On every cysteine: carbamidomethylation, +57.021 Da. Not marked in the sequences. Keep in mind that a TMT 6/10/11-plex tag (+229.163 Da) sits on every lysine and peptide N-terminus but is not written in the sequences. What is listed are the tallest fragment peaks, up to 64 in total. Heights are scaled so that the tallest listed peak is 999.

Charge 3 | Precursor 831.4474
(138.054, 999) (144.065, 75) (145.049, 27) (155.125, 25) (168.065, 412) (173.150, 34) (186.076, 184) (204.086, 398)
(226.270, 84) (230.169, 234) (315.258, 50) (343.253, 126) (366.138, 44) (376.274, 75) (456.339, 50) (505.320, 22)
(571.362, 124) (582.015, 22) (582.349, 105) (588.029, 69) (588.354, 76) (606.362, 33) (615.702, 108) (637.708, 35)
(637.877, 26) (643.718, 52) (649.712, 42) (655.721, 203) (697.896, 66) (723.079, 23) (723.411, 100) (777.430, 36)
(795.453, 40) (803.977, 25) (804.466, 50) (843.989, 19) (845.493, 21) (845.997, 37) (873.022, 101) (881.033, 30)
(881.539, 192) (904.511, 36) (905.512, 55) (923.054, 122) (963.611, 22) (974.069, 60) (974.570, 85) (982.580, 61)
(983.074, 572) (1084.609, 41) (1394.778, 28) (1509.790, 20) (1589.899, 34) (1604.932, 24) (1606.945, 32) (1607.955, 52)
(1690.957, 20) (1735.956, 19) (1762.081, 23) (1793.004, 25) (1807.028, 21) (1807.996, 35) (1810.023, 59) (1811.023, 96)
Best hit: LIDNN(HexNAc2Hex2)KTEK
Confidence in the match: 90%
Not ruled out: none
Modifications: an N-glycan of composition HexNAc2Hex2 on N5
Chemical formula: C97[13C]12H185N18[15N]3O43
Cleavages seen: 7 of 8
Measured neutral mass: 2491.320 Da
Residues whose order the peaks leave open: none
Peak assignments: 138.054 HexNAc fragment, 144.065 HexNAc fragment, 168.065 HexNAc-2H2O, 186.076 HexNAc-H2O, 204.086 HexNAc, 230.169 intact tag, 315.258 a1, 343.253 b1, 366.138 HexHexNAc, 376.274 y1, 456.339 b2, 505.320 y2, 571.362 b3, 588.029 Y0+++, 588.354 y3-H2O, 606.362 y3, 655.721 Y1+++, 723.411 Y2+++, 777.430 Y3+++, 881.539 Y0++, 963.611 y4, 983.074 Y1++, 1084.609 Y2++

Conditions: The sample was prepared from Homo sapiens. Sample conditions: strain: SaOS-2; material: osteosarcoma cells; tmt mix: MST4 overexpression and empty vector control, three replicates each. Protease used: trypsin. The mass spectrometer used was Orbitrap Fusion, with HCD as the fragmentation method.